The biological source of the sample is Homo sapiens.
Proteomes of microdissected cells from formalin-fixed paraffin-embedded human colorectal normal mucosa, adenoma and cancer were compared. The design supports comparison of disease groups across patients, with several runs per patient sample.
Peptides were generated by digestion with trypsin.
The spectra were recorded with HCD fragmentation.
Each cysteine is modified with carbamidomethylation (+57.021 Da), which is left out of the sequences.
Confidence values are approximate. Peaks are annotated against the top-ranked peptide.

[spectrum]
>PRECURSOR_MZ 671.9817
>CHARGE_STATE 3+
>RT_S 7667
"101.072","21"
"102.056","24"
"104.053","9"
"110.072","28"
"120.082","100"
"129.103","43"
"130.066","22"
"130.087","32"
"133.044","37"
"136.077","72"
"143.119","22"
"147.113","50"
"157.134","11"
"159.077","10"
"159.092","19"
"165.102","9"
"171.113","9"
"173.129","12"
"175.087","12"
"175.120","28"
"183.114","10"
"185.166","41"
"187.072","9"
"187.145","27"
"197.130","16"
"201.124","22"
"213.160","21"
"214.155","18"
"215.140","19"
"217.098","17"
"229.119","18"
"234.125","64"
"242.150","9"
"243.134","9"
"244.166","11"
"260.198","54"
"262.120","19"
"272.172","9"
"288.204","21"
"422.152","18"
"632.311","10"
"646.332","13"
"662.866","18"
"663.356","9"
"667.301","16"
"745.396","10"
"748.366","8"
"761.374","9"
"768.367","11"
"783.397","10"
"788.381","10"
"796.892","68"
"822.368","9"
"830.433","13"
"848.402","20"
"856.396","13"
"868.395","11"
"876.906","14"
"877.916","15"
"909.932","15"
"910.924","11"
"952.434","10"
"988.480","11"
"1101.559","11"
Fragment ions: 147.113 = y1 +K, 260.198 = y2 +I, 761.374 = y6, 848.402 = y7 +S, 748.366 = y12²⁺, 796.892 = y13²⁺ +P, 876.906 = y14²⁺ +C, 262.120 = b2 +NF, 422.152 = b3 +C, 129.103 = y1-H2O, 130.087 = y1-NH3, 788.381 = y13-NH3²⁺, 868.395 = y14-NH3²⁺, 234.125 = a2, 101.072 = immonium Q, 102.056 = immonium E, 110.072 = immonium H, 120.082 = immonium F, 133.044 = immonium C(cam), 159.092 = immonium W
Candidate peptides:
1) NFCPPNHWLSEQEDIK - 90%
PTMs: only the fixed ones
Elemental formula: C89H128N24O28S
Theoretical neutral mass: 2012.9051 Da
Share of listed intensity explained: 48%
Bonds covered: 7 of 15
Protein: Ubiquitin-protein ligase E3C (UBE3C, Q15386)
Measured neutral mass: 2012.923 Da
Order not fixed by the main ion series: N1-F2, P5-L9, E11-D14